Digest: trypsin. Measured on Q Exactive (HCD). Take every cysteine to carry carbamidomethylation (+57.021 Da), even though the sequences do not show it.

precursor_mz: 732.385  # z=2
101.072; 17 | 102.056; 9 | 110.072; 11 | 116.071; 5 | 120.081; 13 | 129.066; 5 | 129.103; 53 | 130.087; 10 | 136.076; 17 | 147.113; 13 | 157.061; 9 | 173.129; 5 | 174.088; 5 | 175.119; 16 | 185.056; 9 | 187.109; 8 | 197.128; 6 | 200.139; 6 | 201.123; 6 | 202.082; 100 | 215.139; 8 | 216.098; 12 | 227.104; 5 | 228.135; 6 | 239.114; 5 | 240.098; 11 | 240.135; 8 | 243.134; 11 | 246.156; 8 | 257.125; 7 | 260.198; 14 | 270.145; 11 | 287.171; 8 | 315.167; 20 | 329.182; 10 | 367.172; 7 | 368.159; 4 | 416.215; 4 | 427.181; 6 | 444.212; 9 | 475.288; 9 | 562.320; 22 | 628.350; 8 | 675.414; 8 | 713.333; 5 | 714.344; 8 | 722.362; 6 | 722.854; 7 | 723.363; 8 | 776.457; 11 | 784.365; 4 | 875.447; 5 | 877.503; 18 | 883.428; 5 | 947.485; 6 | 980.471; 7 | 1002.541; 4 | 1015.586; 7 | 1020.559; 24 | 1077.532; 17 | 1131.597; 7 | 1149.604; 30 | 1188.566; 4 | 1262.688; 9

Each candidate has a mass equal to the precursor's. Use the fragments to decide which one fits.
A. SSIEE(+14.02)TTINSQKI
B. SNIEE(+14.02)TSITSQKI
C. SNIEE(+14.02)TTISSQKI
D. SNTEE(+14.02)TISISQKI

C
b and y ions matched: 3 for A, 10 for B, 12 for C and 5 for D.

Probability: 90%
Labelled peaks:
| m/z | ion |
|---|---|
| 260.198 | y(2) |
| 475.288 | y(4) |
| 562.320 | y(5) |
| 675.414 | y(6) |
| 776.457 | y(7) |
| 877.503 | y(8) |
| 1020.559 | y(9) |
| 1149.604 | y(10) |
| 1262.688 | y(11) |
| 202.082 | b(2) |
| 315.167 | b(3) |
| 444.212 | b(4) |
| 1002.541 | y(9)-H2O |
| 1131.597 | y(10)-H2O |
| 185.056 | b(2)-NH3 |
| 427.181 | b(4)-NH3 |
| 174.088 | a(2) |
| 287.171 | a(3) |
| 416.215 | a(4) |
| 173.129 | IS-CO internal |
| 197.128 | TI-H2O internal |
| 200.139 | NI-CO internal |
| 201.123 | IS internal |
| 215.139 | TI internal |
| 216.098 | SQ internal |
| 228.135 | NI internal |
| 243.134 | IE internal |
| 101.072 | imm. Q |
| 102.056 | imm. E |